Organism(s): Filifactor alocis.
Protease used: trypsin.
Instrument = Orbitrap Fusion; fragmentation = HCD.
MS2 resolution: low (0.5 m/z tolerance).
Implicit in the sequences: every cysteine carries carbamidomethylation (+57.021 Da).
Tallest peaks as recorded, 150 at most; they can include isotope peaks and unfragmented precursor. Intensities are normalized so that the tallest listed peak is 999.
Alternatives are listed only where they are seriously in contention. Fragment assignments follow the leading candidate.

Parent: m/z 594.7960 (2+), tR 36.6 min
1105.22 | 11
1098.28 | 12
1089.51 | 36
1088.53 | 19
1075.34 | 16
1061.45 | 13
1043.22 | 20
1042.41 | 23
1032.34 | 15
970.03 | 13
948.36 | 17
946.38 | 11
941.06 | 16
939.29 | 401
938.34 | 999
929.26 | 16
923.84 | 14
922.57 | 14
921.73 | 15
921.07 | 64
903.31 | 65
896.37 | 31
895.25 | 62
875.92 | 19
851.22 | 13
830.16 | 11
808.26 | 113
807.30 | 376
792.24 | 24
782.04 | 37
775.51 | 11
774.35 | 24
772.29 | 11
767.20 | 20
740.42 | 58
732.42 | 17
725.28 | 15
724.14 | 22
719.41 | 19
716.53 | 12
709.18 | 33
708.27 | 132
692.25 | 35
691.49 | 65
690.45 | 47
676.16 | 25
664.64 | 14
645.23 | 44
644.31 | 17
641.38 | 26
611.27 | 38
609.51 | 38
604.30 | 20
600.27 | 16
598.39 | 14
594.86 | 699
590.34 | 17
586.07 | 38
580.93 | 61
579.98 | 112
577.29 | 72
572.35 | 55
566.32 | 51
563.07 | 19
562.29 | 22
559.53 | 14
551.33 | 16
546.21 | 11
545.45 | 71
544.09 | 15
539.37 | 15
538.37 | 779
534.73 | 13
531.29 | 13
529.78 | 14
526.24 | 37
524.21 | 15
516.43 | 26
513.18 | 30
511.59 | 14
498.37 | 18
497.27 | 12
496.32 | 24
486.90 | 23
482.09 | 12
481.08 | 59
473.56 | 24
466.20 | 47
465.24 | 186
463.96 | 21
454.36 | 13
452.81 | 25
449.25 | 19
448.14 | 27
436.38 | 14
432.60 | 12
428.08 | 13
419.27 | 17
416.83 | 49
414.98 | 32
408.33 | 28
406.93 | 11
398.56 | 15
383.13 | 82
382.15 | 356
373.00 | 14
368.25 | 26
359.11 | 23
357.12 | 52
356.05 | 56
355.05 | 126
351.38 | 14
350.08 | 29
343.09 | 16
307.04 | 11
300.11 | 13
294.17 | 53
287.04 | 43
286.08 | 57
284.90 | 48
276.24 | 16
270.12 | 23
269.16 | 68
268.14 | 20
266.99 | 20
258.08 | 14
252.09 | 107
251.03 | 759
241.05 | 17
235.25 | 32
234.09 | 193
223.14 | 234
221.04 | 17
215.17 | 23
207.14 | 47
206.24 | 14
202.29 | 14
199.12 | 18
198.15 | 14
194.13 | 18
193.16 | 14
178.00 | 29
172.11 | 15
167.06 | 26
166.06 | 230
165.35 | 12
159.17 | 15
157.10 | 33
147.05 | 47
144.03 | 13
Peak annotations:
147.05	y1
223.14	a2
234.09	b2-NH3
251.03	b2
294.17	y2
355.05	y6++
382.15	b3
383.13	b3 M+1
465.24	y4
466.20	y4 M+1
481.08	b4
482.09	b4 M+1
538.37	y9++
708.27	y6
709.18	y6 M+1
807.30	y7
808.26	y7 M+1
895.25	b8
896.37	b8 M+1
938.34	y8
939.29	y8 M+1
1042.41	b9
1043.22	b9 M+1
Proposed sequence: LHMVQDGNFK (99%)
Monoisotopic mass: 1187.5757 Da
Precursor mass error: +1.4 ppm
Protein match: N-acetyl-gamma-glutamyl-phosphate reductase (argC, D6GTX7)
Residues: 196-205
Order taken from the database: Q5-D6, G7-N8